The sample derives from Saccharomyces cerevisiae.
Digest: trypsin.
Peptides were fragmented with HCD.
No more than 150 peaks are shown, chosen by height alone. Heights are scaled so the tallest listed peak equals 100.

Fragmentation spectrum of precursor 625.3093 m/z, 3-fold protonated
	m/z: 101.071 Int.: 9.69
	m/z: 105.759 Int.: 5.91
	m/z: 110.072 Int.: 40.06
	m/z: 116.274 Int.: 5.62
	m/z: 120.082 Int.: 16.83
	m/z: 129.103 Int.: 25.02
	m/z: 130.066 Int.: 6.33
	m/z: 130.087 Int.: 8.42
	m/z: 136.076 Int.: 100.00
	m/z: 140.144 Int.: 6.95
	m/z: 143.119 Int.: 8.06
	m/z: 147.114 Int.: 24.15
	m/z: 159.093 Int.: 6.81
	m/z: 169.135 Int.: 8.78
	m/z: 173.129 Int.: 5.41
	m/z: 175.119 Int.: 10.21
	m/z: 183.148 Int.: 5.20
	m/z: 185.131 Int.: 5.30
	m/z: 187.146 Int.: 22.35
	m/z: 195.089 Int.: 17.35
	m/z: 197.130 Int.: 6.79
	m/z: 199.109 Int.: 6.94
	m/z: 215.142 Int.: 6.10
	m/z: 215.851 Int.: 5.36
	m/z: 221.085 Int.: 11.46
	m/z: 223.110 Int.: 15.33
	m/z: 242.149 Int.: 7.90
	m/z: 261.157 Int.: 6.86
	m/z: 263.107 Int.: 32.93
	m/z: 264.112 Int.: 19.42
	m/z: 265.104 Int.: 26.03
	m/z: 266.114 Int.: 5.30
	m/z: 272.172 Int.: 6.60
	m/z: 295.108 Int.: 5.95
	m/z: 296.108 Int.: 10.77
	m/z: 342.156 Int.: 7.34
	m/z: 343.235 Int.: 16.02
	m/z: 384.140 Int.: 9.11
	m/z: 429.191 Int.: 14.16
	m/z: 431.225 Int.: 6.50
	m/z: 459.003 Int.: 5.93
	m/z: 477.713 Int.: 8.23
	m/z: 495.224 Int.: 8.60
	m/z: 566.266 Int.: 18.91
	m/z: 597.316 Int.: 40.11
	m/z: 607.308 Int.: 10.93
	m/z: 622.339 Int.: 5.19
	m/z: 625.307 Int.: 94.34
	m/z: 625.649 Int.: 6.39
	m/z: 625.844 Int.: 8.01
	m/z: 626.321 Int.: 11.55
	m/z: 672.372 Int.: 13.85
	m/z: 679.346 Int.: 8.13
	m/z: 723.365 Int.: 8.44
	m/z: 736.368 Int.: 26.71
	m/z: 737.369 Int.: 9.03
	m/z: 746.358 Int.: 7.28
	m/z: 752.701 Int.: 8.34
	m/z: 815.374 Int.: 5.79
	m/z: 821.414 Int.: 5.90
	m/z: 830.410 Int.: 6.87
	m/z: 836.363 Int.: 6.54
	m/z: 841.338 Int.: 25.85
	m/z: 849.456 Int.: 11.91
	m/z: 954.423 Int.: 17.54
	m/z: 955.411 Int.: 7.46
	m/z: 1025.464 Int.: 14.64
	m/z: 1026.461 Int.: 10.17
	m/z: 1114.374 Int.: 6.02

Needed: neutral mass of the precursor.
1872.906 Da, where the mass equals 3 times (m/z − 1.00728).

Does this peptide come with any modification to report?
Modified: yes (oxidation on M15).

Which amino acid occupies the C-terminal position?
Lysine, i.e. K.

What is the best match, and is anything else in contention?
* DMHPMTQLAIGLASM[Oxidation]NK - 0.99

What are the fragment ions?
101.071 -> immonium Q, 110.072 -> immonium H, 129.103 -> y1-H2O, 130.087 -> y1-NH3, 147.114 -> y1, 242.149 -> int AIG, 261.157 -> y2, 384.140 -> b3, 431.225 -> y4-CH4SO, 477.713 -> b8++, 495.224 -> y4, 566.266 -> y5, 625.307 -> precursor+++, 672.372 -> y7-CH4SO, 679.346 -> y6, 736.368 -> y7, 737.369 -> y7 13C, 841.338 -> b7, 849.456 -> y8, 954.423 -> b8, 1025.464 -> b9, 1026.461 -> b9 13C